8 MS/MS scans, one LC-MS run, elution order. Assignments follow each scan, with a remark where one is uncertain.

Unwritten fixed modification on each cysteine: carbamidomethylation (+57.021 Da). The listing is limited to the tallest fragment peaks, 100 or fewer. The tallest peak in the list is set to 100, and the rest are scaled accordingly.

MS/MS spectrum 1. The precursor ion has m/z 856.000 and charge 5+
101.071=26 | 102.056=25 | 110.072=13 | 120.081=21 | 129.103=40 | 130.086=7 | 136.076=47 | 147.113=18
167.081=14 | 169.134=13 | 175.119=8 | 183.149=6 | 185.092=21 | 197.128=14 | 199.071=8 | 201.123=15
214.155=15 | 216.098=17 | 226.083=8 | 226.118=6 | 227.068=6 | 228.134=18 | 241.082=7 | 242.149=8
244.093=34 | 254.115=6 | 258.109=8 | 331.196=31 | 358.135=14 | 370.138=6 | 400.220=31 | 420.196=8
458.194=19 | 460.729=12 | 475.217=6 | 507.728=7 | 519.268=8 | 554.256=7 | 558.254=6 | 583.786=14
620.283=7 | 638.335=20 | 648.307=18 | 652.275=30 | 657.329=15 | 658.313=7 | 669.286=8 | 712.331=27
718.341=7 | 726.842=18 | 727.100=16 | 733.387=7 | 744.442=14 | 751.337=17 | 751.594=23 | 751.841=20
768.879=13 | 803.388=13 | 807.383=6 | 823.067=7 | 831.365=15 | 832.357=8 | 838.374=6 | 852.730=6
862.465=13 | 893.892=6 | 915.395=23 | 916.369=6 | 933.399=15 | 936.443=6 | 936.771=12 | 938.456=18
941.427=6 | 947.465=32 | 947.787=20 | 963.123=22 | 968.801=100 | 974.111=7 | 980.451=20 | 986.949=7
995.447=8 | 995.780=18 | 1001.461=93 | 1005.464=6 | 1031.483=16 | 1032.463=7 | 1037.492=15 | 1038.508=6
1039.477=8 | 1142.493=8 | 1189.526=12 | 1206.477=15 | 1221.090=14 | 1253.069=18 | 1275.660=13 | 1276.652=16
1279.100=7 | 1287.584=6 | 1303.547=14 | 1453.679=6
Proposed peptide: NENPVDYTVQIPPSTTYAITPM[Oxidation]KRPMEEDGEEKS[Phospho]PSK selected as M+1
Certainty: 85%
Other contenders: none
Monoisotopic mass: 4273.9436 Da
Protein's organism: Homo sapiens
Observed mass: 4274.964 Da (M+1 peak)
What each peak is: imm. Q = 101.071, imm. E = 102.056, y1-H2O = 129.103, y1-NH3 = 130.086, imm. Y = 136.076, y1 = 147.113, a2 = 216.098, b2-H2O = 226.083, b2-NH3 = 227.068, b2 = 244.093, y3 = 331.196, b3 = 358.135, y4-H3PO4 = 400.220, int(PVDY) = 475.217, b5 = 554.256, b6 = 669.286, b7 = 832.357, b8-H2O = 915.395, b8-NH3 = 916.369, b8 = 933.399, y17-H3PO4^2+ = 986.949, y26^3+ = 1001.461, b9 = 1032.463, y18-H3PO4^2+ = 1037.492, b10-H2O = 1142.493

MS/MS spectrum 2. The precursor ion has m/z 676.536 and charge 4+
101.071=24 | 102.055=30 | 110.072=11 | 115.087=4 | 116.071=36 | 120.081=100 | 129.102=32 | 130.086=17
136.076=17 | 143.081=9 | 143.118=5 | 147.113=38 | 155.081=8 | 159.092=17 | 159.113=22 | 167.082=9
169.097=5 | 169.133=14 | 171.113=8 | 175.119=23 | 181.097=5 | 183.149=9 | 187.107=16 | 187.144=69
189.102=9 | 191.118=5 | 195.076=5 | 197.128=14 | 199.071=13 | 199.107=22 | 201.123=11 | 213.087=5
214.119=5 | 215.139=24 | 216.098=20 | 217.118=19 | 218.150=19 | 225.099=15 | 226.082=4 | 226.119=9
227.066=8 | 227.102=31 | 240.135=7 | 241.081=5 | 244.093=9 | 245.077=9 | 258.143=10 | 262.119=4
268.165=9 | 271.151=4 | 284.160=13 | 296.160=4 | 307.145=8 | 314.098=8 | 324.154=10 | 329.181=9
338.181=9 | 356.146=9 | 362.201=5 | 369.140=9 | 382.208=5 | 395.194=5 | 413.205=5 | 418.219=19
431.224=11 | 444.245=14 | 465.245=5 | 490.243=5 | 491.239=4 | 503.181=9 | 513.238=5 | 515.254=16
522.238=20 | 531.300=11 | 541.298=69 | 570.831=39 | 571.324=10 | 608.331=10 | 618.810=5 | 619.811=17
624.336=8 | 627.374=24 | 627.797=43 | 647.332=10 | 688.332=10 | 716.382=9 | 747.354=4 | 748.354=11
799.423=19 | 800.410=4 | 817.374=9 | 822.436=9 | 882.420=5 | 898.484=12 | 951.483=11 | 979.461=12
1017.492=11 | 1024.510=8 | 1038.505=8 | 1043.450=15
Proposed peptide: TLS[Phospho]VAAAFNEDEDSEPEEM[Oxidation]PPEAK selected as M+1
Certainty: 80%
Other contenders: TLSVAAAFNEDEDS[Phospho]EPEEM[Oxidation]PPEAK selected as M+1 [10%]
Protein's organism: Homo sapiens
Observed mass: 2702.115 Da (M+1 peak)
What each peak is, assuming the first: imm. E = 102.055, imm. F = 120.081, y1-H2O = 129.102, y1-NH3 = 130.086, y1 = 147.113, a2 = 187.144, b2-H2O = 197.128, y2-NH3 = 201.123, int(AAA) = 214.119, b2 = 215.139, y2 = 218.150, y5^2+ = 271.151, b3-H3PO4 = 284.160, int(PPE) = 324.154, y3-H2O = 329.181, int(EPE) = 356.146, int(PPEA) = 395.194, y4 = 444.245, y9-CH4SO^2+ = 490.243, int(PEEM[Oxidation]) = 503.181, y9-H2O^2+ = 513.238, y9^2+ = 522.238, y5 = 541.298, y6-CH4SO = 624.336, y6 = 688.332, y7 = 817.374, y8-CH4SO = 882.420

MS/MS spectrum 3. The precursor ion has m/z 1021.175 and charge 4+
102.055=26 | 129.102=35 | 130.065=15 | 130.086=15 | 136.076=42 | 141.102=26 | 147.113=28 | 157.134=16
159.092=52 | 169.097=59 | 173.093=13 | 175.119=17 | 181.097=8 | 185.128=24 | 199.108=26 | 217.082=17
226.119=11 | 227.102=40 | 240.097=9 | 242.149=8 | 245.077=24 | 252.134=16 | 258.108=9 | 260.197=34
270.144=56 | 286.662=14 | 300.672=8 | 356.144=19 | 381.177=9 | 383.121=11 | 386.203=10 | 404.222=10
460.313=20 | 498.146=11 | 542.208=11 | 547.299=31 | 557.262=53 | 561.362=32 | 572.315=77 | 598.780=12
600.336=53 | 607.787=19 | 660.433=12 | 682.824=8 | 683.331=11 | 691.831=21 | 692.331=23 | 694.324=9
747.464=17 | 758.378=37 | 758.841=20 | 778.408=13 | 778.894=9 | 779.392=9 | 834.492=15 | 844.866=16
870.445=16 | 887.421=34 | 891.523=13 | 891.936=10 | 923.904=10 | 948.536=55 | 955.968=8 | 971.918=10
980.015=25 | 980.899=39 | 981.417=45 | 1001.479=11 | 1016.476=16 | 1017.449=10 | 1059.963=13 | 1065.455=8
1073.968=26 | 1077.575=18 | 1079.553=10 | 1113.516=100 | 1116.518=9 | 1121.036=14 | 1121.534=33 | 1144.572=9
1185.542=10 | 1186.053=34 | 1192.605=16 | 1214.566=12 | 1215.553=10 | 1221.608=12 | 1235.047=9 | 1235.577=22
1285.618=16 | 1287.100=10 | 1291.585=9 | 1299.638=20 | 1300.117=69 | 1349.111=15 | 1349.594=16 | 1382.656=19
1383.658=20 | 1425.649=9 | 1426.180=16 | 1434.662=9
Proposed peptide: LAESSKQDRENEEGDTGNWYS[Phospho]S[Phospho]DEDEGGSSVTSILK selected as M+2
Certainty: 50%
Other contenders: LAESSKQDRENEEGDTGNWY[Phospho]S[Phospho]SDEDEGGSSVTSILK selected as M+2 [20%]; LAESSKQDRENEEGDTGNWY[Phospho]SS[Phospho]DEDEGGSSVTSILK selected as M+2 [20%]
Protein's organism: Homo sapiens
Observed mass: 4080.671 Da (M+2 peak)
What each peak is, assuming the first: imm. E = 102.055, y1-H2O = 129.102, y1-NH3 = 130.086, imm. Y = 136.076, y1 = 147.113, a2 = 157.134, imm. W = 159.092, b2 = 185.128, y2 = 260.197, y4 = 460.313, y5 = 561.362, y6 = 660.433, b12^2+ = 694.324, y7 = 747.464, b13^2+ = 758.841, y8 = 834.492, b15^2+ = 844.866, y9 = 891.523, b17^2+ = 923.904, y10 = 948.536, b18-H2O^2+ = 971.918, b19-NH3^2+ = 1065.455, b19^2+ = 1073.968, y11 = 1077.575, b10 = 1144.572, y12 = 1192.605

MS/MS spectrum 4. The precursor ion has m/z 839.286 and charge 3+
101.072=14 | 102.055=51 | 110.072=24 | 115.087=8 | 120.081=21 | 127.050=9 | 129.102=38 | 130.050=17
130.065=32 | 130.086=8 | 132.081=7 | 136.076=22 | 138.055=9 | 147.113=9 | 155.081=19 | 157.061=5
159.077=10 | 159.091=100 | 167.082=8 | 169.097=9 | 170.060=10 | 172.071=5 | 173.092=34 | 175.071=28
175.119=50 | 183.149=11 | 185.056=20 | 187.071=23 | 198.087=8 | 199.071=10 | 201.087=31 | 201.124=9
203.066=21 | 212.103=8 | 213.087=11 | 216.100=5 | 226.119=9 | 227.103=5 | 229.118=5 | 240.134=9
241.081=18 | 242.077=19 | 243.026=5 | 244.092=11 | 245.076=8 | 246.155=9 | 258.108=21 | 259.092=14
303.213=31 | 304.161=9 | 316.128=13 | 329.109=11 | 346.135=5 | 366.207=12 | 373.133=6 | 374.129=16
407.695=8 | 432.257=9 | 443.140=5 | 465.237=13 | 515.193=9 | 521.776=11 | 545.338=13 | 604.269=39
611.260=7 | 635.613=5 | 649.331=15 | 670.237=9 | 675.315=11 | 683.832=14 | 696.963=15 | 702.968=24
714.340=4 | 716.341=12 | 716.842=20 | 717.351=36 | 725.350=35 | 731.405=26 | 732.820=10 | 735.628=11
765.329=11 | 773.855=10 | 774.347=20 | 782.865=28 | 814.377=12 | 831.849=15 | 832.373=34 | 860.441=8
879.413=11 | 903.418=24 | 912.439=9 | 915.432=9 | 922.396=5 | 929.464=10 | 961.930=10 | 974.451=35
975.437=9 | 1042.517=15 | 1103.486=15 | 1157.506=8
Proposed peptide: DSGNWDT[Phospho]S[Phospho]GS[Phospho]ELS[Phospho]EGELEKR
Certainty: 90%
Other contenders: none
Monoisotopic mass: 2514.8268 Da
Protein's organism: Homo sapiens
Observed mass: 2514.836 Da
What each peak is: imm. E = 102.055, imm. W = 159.091, a2 = 175.071, y1 = 175.119, b2-H2O = 185.056, b2 = 203.066, b3-H2O = 242.077, y2 = 303.213, a4 = 346.135, y6^2+ = 366.207, b4 = 374.129, y3 = 432.257, y8-H3PO4^2+ = 465.237, y9-H3PO4^2+ = 521.776, y4 = 545.338, y6 = 731.405, y7 = 860.441, y8-H3PO4 = 929.464

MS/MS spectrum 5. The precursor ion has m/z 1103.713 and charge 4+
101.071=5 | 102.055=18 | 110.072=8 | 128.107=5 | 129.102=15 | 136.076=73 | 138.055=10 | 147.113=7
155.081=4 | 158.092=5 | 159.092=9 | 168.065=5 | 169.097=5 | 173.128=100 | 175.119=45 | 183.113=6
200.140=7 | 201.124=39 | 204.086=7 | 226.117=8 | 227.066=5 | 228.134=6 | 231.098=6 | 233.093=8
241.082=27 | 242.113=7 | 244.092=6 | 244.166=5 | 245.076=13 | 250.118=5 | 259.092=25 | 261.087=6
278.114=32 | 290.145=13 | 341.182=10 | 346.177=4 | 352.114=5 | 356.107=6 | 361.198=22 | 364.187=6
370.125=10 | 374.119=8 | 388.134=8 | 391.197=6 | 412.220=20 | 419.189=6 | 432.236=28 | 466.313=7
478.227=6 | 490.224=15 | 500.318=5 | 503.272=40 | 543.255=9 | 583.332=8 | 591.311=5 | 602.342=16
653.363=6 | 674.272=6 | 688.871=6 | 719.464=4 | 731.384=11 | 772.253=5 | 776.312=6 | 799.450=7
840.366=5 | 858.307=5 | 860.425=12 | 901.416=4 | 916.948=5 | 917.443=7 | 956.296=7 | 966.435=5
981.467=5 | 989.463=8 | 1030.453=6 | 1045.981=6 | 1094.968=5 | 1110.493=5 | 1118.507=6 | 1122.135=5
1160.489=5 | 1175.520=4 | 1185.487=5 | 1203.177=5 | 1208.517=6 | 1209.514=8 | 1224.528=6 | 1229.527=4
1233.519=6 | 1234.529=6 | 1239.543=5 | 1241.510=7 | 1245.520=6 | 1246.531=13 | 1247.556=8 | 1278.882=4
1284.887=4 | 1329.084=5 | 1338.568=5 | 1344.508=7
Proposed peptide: SIYNLNEDEELTHYGQSLADIEKHNDIVDS[Phospho]DS[Phospho]DAEDR selected as M+2
Certainty: 85%
Other contenders: none
Monoisotopic mass: 4408.8170 Da
Protein's organism: Homo sapiens
Observed mass: 4410.823 Da (M+2 peak)
What each peak is: imm. Q = 101.071, imm. E = 102.055, imm. H = 110.072, imm. Y = 136.076, y1-NH3 = 158.092, a2 = 173.128, y1 = 175.119, b2-H2O = 183.113, b2 = 201.124, y2 = 290.145, b3-H2O = 346.177, int(EDE-H2O) = 356.107, b3 = 364.187, int(EDE) = 374.119, int(IYN) = 391.197, y3 = 419.189, b4 = 478.227, y4 = 490.224, b5 = 591.311, y6-H3PO4 = 674.272, y6 = 772.253, y8-H3PO4 = 956.296

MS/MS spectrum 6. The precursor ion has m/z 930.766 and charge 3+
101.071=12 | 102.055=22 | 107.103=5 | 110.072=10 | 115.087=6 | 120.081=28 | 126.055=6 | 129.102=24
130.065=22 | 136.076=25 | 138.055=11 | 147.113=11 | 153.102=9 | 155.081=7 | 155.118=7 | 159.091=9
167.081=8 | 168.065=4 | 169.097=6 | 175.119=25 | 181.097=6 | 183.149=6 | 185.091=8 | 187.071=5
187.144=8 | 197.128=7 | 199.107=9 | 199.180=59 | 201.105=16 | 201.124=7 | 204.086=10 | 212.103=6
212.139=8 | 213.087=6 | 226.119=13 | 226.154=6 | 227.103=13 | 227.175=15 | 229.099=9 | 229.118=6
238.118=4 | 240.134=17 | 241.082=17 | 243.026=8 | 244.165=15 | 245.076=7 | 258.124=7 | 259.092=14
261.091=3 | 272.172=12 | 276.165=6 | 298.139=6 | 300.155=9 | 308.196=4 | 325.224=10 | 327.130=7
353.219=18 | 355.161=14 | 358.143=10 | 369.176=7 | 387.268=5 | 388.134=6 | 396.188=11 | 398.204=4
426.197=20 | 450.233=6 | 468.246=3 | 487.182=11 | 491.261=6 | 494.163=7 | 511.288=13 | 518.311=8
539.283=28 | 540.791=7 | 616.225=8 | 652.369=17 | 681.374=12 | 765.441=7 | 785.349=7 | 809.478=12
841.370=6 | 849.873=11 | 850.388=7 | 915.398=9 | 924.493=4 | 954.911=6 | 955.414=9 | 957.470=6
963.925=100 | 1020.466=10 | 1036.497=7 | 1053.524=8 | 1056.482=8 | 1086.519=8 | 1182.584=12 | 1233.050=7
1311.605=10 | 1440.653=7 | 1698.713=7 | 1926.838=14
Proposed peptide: ILGS[Phospho]LDALPMEEEEEEDKYMLVR selected as M+1
Certainty: 99%
Other contenders: none
Monoisotopic mass: 2788.2588 Da
Protein's organism: Homo sapiens
Observed mass: 2789.276 Da (M+1 peak)
What each peak is: imm. E = 102.055, imm. Y = 136.076, y1 = 175.119, a2 = 199.180, b2 = 227.175, int(LDA) = 300.155, b4-H3PO4 = 353.219, int(PME) = 358.143, y3 = 387.268, int(EEE) = 388.134, int(PMEE) = 487.182, y4 = 518.311, int(PMEEE) = 616.225, b7-H3PO4 = 652.369, y5 = 681.374, b8-H3PO4 = 765.441, y12^2+ = 785.349, y6 = 809.478, y13-NH3^2+ = 841.370, y13^2+ = 849.873, y14^2+ = 915.398, y7 = 924.493, y15-H2O^2+ = 954.911, y15-NH3^2+ = 955.414, y15^2+ = 963.925, y16^2+ = 1020.466, y8-NH3 = 1036.497, y8 = 1053.524, y9 = 1182.584, y21-H3PO4^2+ = 1233.050, y10 = 1311.605, y11 = 1440.653, y15 = 1926.838

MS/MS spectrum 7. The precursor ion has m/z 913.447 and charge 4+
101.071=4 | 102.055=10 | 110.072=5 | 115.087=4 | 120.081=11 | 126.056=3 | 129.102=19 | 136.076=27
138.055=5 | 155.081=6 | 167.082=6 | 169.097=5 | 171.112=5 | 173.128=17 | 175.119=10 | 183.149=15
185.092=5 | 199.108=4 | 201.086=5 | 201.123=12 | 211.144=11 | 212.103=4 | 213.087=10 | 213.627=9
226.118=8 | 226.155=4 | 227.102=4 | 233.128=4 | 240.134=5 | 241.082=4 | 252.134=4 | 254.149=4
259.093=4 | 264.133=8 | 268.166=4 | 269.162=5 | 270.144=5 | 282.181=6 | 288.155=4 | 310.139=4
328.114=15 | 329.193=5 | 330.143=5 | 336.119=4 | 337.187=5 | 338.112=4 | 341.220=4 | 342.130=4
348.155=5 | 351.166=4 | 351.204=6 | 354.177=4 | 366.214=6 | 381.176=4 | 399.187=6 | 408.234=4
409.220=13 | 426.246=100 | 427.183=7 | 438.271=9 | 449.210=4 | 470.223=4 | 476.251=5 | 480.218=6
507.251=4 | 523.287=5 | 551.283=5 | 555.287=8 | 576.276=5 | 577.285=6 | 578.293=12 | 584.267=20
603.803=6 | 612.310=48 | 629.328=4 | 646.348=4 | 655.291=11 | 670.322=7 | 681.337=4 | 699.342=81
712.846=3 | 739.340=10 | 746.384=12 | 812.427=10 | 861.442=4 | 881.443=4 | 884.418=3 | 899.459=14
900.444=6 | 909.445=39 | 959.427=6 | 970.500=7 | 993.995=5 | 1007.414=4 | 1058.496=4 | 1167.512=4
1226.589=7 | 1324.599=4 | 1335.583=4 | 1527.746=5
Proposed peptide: VAS[Phospho]PPSGPAYPDDVLDYGLKPYSPLASLSGEPPGR selected as M+1
Certainty: 90%
Other contenders: none
Monoisotopic mass: 3648.7389 Da
Protein's organism: Homo sapiens
Observed mass: 3649.759 Da (M+1 peak)
What each peak is: imm. E = 102.055, imm. Y = 136.076, int(GP) = 155.081, int(PS-H2O) = 167.082, int(PA) = 169.097, b2 = 171.112, int(SL-CO) = 173.128, y1 = 175.119, int(PL-CO) = 183.149, int(PS) = 185.092, int(EP-CO) = 199.108, int(SL) = 201.123, int(PL) = 211.144, int(PD) = 213.087, y4^2+ = 213.627, int(GPA) = 226.118, int(KP) = 226.155, int(EP) = 227.102, b3-H3PO4 = 240.134, int(PPG) = 252.134, int(SLS-H2O) = 270.144, int(PLA) = 282.181, int(SLS) = 288.155, int(PDD) = 328.114, y3 = 329.193, int(PYS-H2O) = 330.143, int(DYG) = 336.119, b4-H3PO4 = 337.187, b3 = 338.112, int(PYS) = 348.155, int(GEPP) = 381.176, y4-H2O = 408.234, y4-NH3 = 409.220, y4 = 426.246, int(PDDV) = 427.183, int(KPYS) = 476.251, y5 = 555.287, b7-H3PO4 = 578.293, y6 = 612.310, int(PYSPLA) = 629.328, int(PDDVLD) = 655.291, y7-H2O = 681.337, y7 = 699.342, b9-H3PO4 = 746.384, y8 = 812.427, y9-H2O = 881.443, y9 = 899.459, b10-H3PO4 = 909.445, y10 = 970.500, b10 = 1007.414

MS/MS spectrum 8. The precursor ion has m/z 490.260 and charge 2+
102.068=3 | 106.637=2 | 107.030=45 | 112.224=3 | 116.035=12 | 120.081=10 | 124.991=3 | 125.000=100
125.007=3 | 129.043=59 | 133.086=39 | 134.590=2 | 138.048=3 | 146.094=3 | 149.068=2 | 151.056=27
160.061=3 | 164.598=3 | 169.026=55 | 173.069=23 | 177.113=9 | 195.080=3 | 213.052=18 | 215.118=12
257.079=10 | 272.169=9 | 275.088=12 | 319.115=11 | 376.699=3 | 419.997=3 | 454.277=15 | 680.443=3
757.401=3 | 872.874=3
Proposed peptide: no peptide assigned
Observed mass: 978.505 Da

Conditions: Sample source (organism): Homo sapiens. Conditions of this sample: health: multiple myeloma; strain: AMO-1; extract: phosphopeptide enrichment (Fe3+-IMAC). Protein cleavage by trypsin. How were the spectra acquired? On Q Exactive Plus, using HCD.